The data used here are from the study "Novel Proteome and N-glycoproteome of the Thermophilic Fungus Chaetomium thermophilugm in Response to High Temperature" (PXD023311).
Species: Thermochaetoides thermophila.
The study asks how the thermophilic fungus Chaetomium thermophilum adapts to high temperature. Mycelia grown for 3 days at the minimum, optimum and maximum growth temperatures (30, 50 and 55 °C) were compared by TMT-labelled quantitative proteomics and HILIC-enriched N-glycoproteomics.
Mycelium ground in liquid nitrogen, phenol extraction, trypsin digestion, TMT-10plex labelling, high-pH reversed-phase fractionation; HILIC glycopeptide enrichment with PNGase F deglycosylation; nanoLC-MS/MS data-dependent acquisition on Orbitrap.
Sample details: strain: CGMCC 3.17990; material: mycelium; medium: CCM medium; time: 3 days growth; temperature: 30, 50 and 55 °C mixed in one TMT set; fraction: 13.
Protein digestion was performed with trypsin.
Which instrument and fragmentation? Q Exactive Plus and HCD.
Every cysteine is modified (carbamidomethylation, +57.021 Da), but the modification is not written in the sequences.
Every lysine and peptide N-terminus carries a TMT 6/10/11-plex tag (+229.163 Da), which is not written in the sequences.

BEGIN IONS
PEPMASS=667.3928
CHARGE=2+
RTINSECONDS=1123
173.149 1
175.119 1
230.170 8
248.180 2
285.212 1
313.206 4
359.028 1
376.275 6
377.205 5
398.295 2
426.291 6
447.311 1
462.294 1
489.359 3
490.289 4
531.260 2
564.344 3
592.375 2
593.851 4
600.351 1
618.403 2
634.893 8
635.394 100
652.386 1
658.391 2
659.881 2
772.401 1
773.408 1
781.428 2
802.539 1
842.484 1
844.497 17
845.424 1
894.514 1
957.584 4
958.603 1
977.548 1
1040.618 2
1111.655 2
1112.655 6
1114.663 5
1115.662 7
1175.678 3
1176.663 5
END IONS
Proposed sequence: M[+15.9949]LPEEIK - 99%
Precursor mass error: -1.4 ppm | Backbone bonds with an ion: 5 of 6 | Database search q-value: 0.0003 | Protein match: Ribonuclease III-like protein (CTHT_0050320, G0SCV2) | Protein's organism: Chaetomium thermophilum | Measured neutral mass: 1332.771 Da
Matched peaks: intact tag 230.170 | y(1) 376.275 | b(1) 377.205 | b(2)-CH4SO 426.291 | a(2) 462.294 | y(2) 489.359 | b(2) 490.289 | y(3) 618.403 | parent-CH4SO^2 635.394 | b(4)-CH4SO 652.386 | parent-H2O^2 658.391 | b(5)-CH4SO 781.428 | y(5) 844.497 | b(5) 845.424 | b(6)-CH4SO 894.514 | y(6) 957.584